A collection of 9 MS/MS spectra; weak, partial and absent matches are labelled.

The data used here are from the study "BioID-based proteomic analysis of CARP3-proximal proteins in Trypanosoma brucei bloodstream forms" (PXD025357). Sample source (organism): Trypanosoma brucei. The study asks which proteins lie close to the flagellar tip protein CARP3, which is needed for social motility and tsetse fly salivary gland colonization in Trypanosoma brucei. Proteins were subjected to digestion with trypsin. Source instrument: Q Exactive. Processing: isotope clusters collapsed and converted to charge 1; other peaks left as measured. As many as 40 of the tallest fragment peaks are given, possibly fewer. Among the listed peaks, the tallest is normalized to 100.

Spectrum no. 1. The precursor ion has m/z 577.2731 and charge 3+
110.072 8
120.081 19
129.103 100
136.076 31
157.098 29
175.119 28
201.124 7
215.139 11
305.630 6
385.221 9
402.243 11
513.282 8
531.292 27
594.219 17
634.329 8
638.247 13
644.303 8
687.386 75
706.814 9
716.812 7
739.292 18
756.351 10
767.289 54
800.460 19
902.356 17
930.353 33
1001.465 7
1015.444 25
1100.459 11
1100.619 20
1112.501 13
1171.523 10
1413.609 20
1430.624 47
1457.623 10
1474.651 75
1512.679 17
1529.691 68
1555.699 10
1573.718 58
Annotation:
129.103  a2
1474.651  y13
687.386  y6
1573.718  y14
767.289  b8
930.353  b9
136.076  Y immonium
157.098  b2
175.119  y1
531.292  y4
800.460  y7
739.292  a8
902.356  a9
1112.501  y9-H2O
402.243  y3
1100.459  b11
1555.699  b15
1457.623  y13-NH3
385.221  y3-NH3
513.282  y4-H2O
Proposed sequence: GVVGGTEEYLGVENLR + a calcium ion in place of two protons (+37.947 Da) (site open), high
Taxon: Trypanosoma brucei
Measured neutral mass: 1728.797 Da

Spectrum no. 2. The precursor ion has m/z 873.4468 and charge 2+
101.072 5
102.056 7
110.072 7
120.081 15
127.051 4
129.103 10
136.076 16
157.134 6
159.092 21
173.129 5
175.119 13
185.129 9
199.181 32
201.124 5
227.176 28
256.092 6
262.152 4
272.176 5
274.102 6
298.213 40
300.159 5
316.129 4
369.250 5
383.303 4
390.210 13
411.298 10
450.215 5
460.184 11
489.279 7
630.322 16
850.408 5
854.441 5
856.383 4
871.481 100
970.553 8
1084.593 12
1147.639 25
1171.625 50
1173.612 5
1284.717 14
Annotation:
871.481  y8
1171.625  y11
159.092  W immonium
1284.717  y12
175.119  y1
390.210  y4
1084.593  y10
460.184  b4
970.553  y9
489.279  y5
102.056  E immonium
274.102  b3
256.092  b3-H2O
201.124  internal IS
173.129  internal IS-CO
316.129  internal EW
127.051  b2-H2O
856.383  b8-NH3
Proposed sequence: GSEWISNVPWVVGTGR via the M+2 peak, very high
Intensity explained: 53%
Backbone bonds with an ion: 9 of 15
Taxon: Trypanosoma brucei
Measured neutral mass: 1744.879 Da (M+2 peak)

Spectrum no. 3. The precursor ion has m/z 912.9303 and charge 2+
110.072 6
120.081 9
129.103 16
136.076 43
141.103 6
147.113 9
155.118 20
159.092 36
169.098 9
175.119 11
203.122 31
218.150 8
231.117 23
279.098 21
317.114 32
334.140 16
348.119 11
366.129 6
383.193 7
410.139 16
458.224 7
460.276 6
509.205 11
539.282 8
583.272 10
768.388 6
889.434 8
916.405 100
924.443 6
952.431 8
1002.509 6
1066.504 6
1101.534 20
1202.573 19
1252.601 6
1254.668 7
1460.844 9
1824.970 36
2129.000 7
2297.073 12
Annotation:
916.405  y8
136.076  Y immonium
159.092  W immonium
203.122  a2
231.117  b2
279.098  internal YD
1202.573  y11
410.139  internal MYD
334.140  y2
509.205  b4
583.272  internal PPGTTE
Proposed sequence: VMYDLTGKPPGTTEWE via the M+1 peak, high
Intensity explained: 51%
Backbone bonds with an ion: 5 of 15
Taxon: Trypanosoma brucei
Measured neutral mass: 1823.846 Da (M+1 peak)

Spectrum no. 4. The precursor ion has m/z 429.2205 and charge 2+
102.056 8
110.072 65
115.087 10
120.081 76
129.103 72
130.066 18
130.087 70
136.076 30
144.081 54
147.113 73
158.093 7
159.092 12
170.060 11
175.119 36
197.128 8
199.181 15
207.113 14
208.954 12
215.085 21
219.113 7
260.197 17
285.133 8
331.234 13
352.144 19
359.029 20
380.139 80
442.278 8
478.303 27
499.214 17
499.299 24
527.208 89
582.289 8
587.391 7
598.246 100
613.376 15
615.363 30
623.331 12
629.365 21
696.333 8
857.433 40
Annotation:
598.246  b5
527.208  b4
380.139  b3
120.081  F immonium
147.113  y1
129.103  y1-H2O
130.087  y1-NH3
110.072  H immonium
857.433  precursor
615.363  y5
478.303  y4
215.085  a2
352.144  a3
260.197  y2
499.214  a4
331.234  y3
285.133  internal HF
219.113  internal FA
Proposed sequence: C(+39.99)VHFAIK, moderate
Measured neutral mass: 856.426 Da

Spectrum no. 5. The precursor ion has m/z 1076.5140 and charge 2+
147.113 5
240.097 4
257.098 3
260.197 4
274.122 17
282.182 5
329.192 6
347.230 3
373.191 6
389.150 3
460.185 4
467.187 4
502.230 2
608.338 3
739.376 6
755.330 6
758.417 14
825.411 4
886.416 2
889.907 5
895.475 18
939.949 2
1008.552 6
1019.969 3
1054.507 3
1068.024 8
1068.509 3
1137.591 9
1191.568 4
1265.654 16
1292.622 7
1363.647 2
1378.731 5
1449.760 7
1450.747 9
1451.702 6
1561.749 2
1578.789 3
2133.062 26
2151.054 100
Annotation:
274.122  b2
1292.622  y11
373.191  b3
739.376  y6
889.907  y16²⁺
147.113  y1
460.185  internal C(+57.02)VEA
260.197  y2
825.411  y15²⁺
1191.568  y10
608.338  y5
389.150  internal C(+57.02)VE
1054.507  y9
1578.789  y14
347.230  y3
1561.749  y14-NH3
1363.647  y12
502.230  b4
Proposed sequence: IC(+57.02)VEAQSATHDTVMFNSIK via the M+1 peak, very high
Intensity explained: 24%
Backbone bonds with an ion: 13 of 18
Measured neutral mass: 2151.013 Da (M+1 peak)

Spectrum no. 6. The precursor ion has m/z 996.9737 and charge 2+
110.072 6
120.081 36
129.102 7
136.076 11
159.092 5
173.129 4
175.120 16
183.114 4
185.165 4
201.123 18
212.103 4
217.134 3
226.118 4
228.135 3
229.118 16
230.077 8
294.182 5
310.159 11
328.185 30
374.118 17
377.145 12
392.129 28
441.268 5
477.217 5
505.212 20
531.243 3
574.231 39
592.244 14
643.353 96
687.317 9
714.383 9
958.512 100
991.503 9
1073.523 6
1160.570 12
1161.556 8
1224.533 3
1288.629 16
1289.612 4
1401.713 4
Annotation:
958.512  y9
643.353  y6
574.231  b5-H2O
120.081  F immonium
392.129  b3
505.212  b4
201.123  internal LS
374.118  b3-H2O
175.120  y1
1288.629  y12
592.244  b5
1160.570  y11
714.383  y7
687.317  b6-H2O
477.217  a4
173.129  internal LS-CO
226.118  internal APG
1401.713  y13
183.114  internal LS-H2O
228.135  internal QV
Proposed sequence: C(+39.99)TFLSIQSDPFAPGSQVR, moderate
Measured neutral mass: 1991.933 Da

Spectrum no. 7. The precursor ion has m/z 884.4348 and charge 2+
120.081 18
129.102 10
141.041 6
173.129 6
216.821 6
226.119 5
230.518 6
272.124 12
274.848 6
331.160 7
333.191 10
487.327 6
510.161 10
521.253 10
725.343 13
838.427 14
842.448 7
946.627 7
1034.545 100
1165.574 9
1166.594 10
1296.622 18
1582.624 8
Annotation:
1034.545  y9
1296.622  y11
120.081  F immonium
838.427  y7
725.343  y6
272.124  internal N(+0.98)GV
129.102  y1-H2O
333.191  y2
521.253  y4
1165.574  y10
173.129  a2
Proposed sequence: LSN(+0.98)GVMMPVLGFGMWK, high
Intensity explained: 73%
Backbone bonds with an ion: 7 of 15
Taxon: Trypanosoma brucei
Measured neutral mass: 1766.855 Da

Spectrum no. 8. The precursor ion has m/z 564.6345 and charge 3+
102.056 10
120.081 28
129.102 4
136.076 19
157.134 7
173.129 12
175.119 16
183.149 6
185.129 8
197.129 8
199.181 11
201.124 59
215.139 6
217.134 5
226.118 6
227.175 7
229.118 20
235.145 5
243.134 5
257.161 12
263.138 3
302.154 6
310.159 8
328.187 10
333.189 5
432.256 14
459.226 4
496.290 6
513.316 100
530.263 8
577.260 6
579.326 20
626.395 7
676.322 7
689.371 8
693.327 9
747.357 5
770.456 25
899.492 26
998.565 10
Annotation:
513.316  y4
201.124  a2
899.492  y8
770.456  y7
229.118  b2
136.076  Y immonium
175.119  y1
257.161  y4²⁺
102.056  E immonium
328.187  b3
998.565  y9
693.327  b6
530.263  b5
626.395  y5
496.290  y4-NH3
302.154  internal VMA
226.118  internal PQ
235.145  internal YV-CO
459.226  b4
263.138  internal YV
Proposed sequence: DIVMAYVEGSIPQIR via the M+1 peak, very high
Intensity explained: 67%
Backbone bonds with an ion: 10 of 14
Taxon: Trypanosoma brucei
Measured neutral mass: 1690.882 Da (M+1 peak)

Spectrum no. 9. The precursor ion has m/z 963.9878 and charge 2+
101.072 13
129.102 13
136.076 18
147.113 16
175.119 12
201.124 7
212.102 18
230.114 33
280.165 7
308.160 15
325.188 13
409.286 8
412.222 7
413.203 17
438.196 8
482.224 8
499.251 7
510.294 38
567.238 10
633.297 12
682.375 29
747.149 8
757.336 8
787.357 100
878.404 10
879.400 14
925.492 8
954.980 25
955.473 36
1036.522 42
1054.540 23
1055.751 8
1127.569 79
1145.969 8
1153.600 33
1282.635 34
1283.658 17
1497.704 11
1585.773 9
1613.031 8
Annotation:
1036.522  y10-H2O
510.294  y4
955.473  precursor-NH3²⁺
1282.635  y12
1153.600  y11
230.114  b2
682.375  y6
954.980  precursor-H2O²⁺
1054.540  y10
136.076  Y immonium
212.102  b2-H2O
413.203  b4-NH3
147.113  y1
325.188  b3-H2O
101.072  a1
129.102  y1-H2O
925.492  y9
757.336  b7-NH3
499.251  b5-H2O
201.124  internal LS
412.222  b4-H2O
Proposed sequence: QTLSSQEVT(+27.99)ATATASYLK, very low
Measured neutral mass: 1925.961 Da